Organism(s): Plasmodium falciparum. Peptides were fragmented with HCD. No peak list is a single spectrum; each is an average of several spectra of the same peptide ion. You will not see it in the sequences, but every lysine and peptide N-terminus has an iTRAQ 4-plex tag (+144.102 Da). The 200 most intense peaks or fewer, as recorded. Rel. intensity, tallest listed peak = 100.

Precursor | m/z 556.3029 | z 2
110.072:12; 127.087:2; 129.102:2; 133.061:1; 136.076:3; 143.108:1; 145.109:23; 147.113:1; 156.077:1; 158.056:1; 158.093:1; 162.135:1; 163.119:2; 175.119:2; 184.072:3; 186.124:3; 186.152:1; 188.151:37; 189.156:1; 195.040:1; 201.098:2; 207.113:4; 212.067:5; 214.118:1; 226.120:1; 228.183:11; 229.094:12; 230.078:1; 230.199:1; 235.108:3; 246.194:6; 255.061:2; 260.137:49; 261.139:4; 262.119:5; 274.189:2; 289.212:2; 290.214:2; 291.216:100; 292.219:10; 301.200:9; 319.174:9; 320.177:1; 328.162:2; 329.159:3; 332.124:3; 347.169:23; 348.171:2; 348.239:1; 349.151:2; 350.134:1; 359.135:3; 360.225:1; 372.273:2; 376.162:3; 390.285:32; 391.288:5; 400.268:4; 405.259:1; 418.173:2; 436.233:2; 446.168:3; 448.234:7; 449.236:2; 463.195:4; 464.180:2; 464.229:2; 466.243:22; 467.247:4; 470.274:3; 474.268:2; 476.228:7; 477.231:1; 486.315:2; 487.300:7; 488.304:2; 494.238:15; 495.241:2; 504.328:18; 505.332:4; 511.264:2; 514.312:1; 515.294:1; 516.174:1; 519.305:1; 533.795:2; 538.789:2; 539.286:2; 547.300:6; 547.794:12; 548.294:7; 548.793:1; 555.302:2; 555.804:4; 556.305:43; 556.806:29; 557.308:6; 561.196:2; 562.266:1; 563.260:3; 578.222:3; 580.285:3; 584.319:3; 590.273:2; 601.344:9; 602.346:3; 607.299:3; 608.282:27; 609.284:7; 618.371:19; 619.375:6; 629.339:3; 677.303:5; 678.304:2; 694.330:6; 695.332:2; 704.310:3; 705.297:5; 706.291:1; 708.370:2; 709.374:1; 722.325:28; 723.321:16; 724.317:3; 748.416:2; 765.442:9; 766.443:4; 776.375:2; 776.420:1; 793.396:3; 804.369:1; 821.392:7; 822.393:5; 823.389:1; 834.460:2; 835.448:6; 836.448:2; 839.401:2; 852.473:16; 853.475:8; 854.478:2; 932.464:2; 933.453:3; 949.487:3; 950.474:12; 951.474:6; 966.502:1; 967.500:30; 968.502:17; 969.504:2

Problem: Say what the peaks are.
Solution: 145.109 cleaved tag; 186.124 int NV-CO; 201.098 int NN-CO; 207.113 int SF-CO; 214.118 int NV; 229.094 int NN; 235.108 int SF; 260.137 b1+; 261.139 b1+ 13C; 262.119 int FN; 274.189 y1-NH3+; 291.216 y1+; 292.219 y1+ 13C; 319.174 a2+; 320.177 a2+ 13C; 328.162 int NNV; 329.159 b2-H2O+; 347.169 b2+; 348.171 b2+ 13C; 349.151 int SFN; 372.273 y2-H2O+; 376.162 int FNN; 390.285 y2+; 391.288 y2+ 13C; 463.195 int SFNN; 466.243 a3+; 467.247 a3+ 13C; 476.228 b3-H2O+; 477.231 b3-H2O+ 13C; 486.315 y3-H2O+; 487.300 y3-NH3+; 488.304 y3-NH3+ 13C; 494.238 b3+; 495.241 b3+ 13C; 504.328 y3+; 505.332 y3+ 13C; 547.300 prec-H2O++; 547.794 prec-NH3++; 548.294 prec-NH3++ 13C; 548.793 prec-NH3++ 13C2; 556.305 prec++; 556.806 prec++ 13C; 557.308 prec++ 13C2; 580.285 a4+; 590.273 b4-H2O+; 601.344 y4-NH3+; 602.346 y4-NH3+ 13C; 608.282 b4+; 609.284 b4+ 13C; 618.371 y4+; 619.375 y4+ 13C; 694.330 a5+; 695.332 a5+ 13C; 704.310 b5-H2O+; 705.297 b5-NH3+; 706.291 b5-NH3+ 13C; 722.325 b5+; 723.321 b5+ 13C; 724.317 b5+ 13C2; 748.416 y5-NH3+; 765.442 y5+; 766.443 y5+ 13C; 793.396 a6+; 804.369 b6-NH3+; 821.392 b6+; 822.393 b6+ 13C; 823.389 b6+ 13C2; 834.460 y6-H2O+; 835.448 y6-NH3+; 836.448 y6-NH3+ 13C; 852.473 y6+; 853.475 y6+ 13C; 854.478 y6+ 13C2

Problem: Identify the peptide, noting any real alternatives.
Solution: {"DSFNNVK": "secure"}

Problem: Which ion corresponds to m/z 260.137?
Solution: The ion b1+ gives the peak at m/z 260.137; it corresponds to the first residue (D), charge 1+.